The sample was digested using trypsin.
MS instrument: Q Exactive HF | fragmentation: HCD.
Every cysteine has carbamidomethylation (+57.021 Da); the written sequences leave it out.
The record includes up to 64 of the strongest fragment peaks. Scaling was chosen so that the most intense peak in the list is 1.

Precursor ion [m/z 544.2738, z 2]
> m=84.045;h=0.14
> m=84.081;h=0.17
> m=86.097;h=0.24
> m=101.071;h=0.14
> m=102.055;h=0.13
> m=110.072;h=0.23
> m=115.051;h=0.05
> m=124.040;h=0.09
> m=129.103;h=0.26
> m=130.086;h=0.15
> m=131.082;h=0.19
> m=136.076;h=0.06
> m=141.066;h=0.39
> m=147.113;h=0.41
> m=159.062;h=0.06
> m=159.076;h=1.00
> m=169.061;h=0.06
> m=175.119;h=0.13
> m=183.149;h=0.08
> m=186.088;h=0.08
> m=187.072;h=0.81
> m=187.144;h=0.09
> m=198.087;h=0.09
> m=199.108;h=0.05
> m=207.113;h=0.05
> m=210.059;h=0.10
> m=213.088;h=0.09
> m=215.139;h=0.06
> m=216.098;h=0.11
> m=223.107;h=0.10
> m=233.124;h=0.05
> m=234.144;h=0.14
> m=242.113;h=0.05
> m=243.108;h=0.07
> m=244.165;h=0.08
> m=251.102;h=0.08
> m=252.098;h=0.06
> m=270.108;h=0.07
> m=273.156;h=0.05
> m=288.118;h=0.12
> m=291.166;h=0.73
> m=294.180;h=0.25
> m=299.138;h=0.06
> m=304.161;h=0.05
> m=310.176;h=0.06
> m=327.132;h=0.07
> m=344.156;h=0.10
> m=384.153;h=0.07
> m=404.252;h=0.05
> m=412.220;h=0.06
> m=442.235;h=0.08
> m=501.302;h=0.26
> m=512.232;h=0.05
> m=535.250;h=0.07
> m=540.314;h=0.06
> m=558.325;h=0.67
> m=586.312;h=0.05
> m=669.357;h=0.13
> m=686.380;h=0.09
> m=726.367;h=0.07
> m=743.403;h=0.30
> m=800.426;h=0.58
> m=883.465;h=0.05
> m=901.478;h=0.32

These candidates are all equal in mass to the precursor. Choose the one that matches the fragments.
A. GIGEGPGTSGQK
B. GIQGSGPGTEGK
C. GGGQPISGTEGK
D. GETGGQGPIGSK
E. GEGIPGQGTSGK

Which one? D, GETGGQGPIGSK. Matched b and y ions by option: 1 for A, 1 for B, 2 for C, 12 for D and 4 for E.

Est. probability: 99%
Fragment ions: 84.045 (Imm-E-H2O); 84.081 (Imm-K-NH3); 86.097 (Imm-L/I); 101.071 (Imm-Q); 102.055 (Imm-E); 115.051 (int. GG); 129.103 (y1-H2O); 130.086 (y1-NH3); 147.113 (y1); 159.076 (a2); 169.061 (b2-H2O); 186.088 (int. GQ); 187.072 (b2); 198.087 (int. TGG-H2O); 216.098 (int. TGG); 234.144 (y2); 243.108 (int. GGQ); 270.108 (b3-H2O); 273.156 (y3-H2O); 288.118 (b3); 291.166 (y3); 327.132 (b4-H2O); 344.156 (int. TGGQ); 384.153 (b5-H2O); 404.252 (y4); 442.235 (y10-H2O++); 501.302 (y5); 540.314 (y6-H2O); 558.325 (y6); 669.357 (y7-NH3); 686.380 (y7); 743.403 (y8); 800.426 (y9); 883.465 (y10-H2O); 901.478 (y10)